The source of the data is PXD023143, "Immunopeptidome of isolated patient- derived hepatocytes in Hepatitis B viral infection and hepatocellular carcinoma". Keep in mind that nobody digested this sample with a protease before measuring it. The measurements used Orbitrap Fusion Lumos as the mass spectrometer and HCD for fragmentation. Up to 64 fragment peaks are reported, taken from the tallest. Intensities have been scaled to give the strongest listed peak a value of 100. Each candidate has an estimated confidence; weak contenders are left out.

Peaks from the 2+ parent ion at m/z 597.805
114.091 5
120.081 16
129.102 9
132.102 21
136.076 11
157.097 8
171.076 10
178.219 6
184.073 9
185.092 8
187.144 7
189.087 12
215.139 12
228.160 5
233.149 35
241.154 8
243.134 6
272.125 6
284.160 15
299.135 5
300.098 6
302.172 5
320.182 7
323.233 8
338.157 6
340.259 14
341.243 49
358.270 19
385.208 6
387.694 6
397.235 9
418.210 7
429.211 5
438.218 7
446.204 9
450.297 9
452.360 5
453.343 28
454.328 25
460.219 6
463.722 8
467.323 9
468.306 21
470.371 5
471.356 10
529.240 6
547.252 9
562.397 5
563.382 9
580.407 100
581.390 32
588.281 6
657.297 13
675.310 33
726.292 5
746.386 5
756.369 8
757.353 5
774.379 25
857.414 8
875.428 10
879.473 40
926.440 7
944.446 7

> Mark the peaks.
114.09: y1-H2O, 120.08: imm(F), 132.10: y1, 157.10: a2, 185.09: b2, 215.14: y2-H2O, 233.15: y2, 299.14: b3, 302.17: y3-H2O, 320.18: y3, 418.21: a4, 446.20: b4, 460.22: int PNFT, 529.24: b5-H2O, 547.25: b5, 588.28: int PNFTQ, 657.30: b6-H2O, 675.31: b6, 746.39: a7, 756.37: b7-H2O, 757.35: b7-NH3, 774.38: b7, 857.41: b8-H2O, 875.43: b8, 944.45: b9-H2O

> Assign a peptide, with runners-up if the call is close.
1) SPNFTQVTSTL (very strong)

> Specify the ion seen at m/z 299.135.
The signal at m/z 299.135 corresponds to b3, namely the first 3 residues (SPN), charge 1+.

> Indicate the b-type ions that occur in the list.
b2, b3, b4, b5, b6, b7 and b8.